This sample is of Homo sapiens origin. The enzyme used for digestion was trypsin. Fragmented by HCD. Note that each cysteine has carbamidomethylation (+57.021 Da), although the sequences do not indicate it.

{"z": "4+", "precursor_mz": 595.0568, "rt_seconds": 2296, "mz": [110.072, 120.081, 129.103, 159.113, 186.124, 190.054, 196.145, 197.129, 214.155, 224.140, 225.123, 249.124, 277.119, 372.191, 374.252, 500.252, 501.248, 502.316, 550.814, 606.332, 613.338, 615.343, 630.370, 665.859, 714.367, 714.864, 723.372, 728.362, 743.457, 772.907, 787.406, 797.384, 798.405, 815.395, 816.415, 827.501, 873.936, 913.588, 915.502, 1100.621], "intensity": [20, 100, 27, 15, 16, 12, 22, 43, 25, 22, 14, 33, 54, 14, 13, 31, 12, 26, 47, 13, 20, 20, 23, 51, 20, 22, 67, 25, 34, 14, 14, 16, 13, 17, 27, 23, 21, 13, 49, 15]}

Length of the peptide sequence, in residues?
Peptide length = 21 residues.

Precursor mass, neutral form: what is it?
In daltons, 2376.198, from (m/z − 1.00728) × 4.

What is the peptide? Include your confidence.
* QLFEIDSVDTEGKGDIQQARK (prob. 99%)

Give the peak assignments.
ion	m/z
y3 +ARK	374.252
y4 +Q	502.316
y5 +Q	630.370
y6 +I	743.457
y8 +GD	915.502
y10 +GK	1100.621
y10^2+	550.814
y12^2+ +TE	665.859
y13^2+ +D	723.372
y14^2+ +V	772.907
y16^2+ +DS	873.936
y1-H2O	129.103
y11-H2O^2+	606.332
y13-H2O^2+	714.367
y13-NH3^2+	714.864
b2-H2O	224.140
b2-NH3	225.123
b3-NH3	372.191
b4-H2O	500.252
b5-H2O	613.338
b6-H2O	728.362
b7-H2O	815.395
a2	214.155
internal GK	186.124
internal FE-CO	249.124
internal FE	277.119
immonium F	120.081

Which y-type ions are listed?
y3, y4, y5, y6, y8, y10, y12, y13, y14 and y16.